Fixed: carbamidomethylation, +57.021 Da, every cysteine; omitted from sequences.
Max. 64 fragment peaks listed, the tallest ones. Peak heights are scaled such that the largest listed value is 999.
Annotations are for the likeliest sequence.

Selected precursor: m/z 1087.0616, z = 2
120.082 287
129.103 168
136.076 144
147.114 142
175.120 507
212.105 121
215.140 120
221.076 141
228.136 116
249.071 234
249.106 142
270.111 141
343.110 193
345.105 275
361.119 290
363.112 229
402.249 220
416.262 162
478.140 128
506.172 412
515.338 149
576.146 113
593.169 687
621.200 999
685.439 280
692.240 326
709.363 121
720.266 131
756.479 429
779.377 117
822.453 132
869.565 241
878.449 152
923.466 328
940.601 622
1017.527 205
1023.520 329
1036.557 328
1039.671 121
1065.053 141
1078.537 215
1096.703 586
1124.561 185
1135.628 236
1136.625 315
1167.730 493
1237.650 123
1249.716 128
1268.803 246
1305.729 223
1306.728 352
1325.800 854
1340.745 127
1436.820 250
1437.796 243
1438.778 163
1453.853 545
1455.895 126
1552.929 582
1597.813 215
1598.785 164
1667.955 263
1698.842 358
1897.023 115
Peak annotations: 175.12: y1, 402.25: y4, 515.34: y5, 685.44: y7, 756.48: y8, 869.57: y9, 940.60: y10, 1039.67: y11, 1096.70: y12, 1167.73: y13, 1325.80: y15, 1453.85: y16, 1552.93: y17, 1667.96: y18, 506.17: b4, 621.20: b5, 720.27: b6, 1436.82: y16-NH3, 228.14: int VQ, 120.08: F immonium
Candidate: M(+15.99)FND(-18.01)DVQGTAGVAIAGLLGAVR
Estimated confidence: moderate
Other possibilities: none in contention

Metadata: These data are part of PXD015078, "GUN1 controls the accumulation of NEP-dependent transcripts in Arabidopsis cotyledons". Origin (species): Arabidopsis thaliana. The sample: strain: Col-0; genotype: wild type; material: seedlings (cotyledons); treatment: lincomycin; time: 6 days after sowing; extract: soluble protein fraction. Proteins were cut into peptides with trypsin. Recorded on Q Exactive.